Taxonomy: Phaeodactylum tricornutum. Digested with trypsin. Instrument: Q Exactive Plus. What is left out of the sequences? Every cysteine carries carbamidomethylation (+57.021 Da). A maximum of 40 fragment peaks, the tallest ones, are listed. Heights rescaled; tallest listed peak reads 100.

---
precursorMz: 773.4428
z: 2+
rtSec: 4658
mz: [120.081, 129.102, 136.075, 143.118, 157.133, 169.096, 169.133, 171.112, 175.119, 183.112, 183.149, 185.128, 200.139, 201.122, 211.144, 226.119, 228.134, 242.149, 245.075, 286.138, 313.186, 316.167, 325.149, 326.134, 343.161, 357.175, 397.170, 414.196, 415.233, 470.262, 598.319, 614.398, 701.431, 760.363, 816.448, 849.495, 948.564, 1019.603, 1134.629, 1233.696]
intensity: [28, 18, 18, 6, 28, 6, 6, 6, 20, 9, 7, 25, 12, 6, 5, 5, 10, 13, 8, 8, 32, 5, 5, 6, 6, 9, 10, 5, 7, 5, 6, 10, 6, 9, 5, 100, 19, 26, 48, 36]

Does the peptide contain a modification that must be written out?
Negative.

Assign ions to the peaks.
120.081  imm. F
143.118  internal-AV-CO
157.133  a2
169.096  internal-PA
171.112  internal-AV
175.119  y1
185.128  b2
200.139  internal-QV-CO
228.134  internal-QV
242.149  internal-LQ
286.138  internal-VDA
313.186  b3
316.167  internal-PAF
343.161  internal-QVD
414.196  internal-QVDA
415.233  internal-VPAF
598.319  b6
849.495  y7
948.564  y8
1019.603  y9
1134.629  y10
1233.696  y11

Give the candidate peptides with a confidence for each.
ALQVDAVPAFVLFR, probability 99%

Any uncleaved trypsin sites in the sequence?
No, none.

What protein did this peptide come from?
Thioredoxin domain-containing protein (PHATRDRAFT_49153, B7G9N6), residues 671 to 684.